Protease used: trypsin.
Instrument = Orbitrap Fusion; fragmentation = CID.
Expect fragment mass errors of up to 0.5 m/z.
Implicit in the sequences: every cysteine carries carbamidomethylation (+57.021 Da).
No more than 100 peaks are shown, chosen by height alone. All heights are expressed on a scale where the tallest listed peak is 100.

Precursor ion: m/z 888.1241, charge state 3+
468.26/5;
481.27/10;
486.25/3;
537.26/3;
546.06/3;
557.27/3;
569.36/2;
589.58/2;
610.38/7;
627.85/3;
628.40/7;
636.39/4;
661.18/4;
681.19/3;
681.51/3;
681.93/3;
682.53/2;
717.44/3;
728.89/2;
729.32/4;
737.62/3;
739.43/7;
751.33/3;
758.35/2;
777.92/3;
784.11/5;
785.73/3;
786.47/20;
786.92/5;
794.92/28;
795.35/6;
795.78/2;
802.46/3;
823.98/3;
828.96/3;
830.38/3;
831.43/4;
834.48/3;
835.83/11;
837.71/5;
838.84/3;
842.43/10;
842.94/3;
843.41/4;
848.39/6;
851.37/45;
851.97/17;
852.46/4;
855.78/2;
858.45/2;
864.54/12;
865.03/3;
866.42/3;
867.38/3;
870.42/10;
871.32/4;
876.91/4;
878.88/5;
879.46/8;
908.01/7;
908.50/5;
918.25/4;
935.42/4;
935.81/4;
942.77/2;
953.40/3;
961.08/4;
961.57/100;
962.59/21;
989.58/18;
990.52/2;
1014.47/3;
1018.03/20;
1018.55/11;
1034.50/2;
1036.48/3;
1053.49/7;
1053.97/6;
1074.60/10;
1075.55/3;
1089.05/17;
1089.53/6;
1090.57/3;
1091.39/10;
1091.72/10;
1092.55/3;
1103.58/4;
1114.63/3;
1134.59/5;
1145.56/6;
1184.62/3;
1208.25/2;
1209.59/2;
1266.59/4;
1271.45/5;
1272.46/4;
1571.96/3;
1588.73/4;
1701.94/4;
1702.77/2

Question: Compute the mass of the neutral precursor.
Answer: Result 2661.350 Da; calc: (m/z − 1.00728) × 3.

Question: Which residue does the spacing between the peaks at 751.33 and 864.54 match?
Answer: With a residue mass of 113.08, leucine or isoleucine (L/I) matches the gap of 113.21.

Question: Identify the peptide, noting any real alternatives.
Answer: GIESVAAGYSRPEAEALPLDIQFTK
ID confidence: 99%
Alternative assignments: n/a

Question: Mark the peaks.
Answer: 636.39 y5, 751.33 y6, 864.54 y7, 961.57 y8, 481.27 y8^2+, 1074.60 y9, 786.47 y14^2+, 908.01 y16^2+, 989.58 y17^2+, 1018.03 y18^2+, 1089.05 y20^2+, 486.25 b5, 557.27 b6, 628.40 b7, 848.39 b9, 935.42 b10, 1091.72 b11, 1588.73 b16, 794.92 b16^2+, 1701.94 b17, 851.37 b17^2+, 1134.59 b22^2+, 1208.25 b23^2+, 610.38 b7-18, 842.43 b17-18^2+, 962.59 y8 13C, 1075.55 y9 13C, 1092.55 b11 13C, 1702.77 b17 13C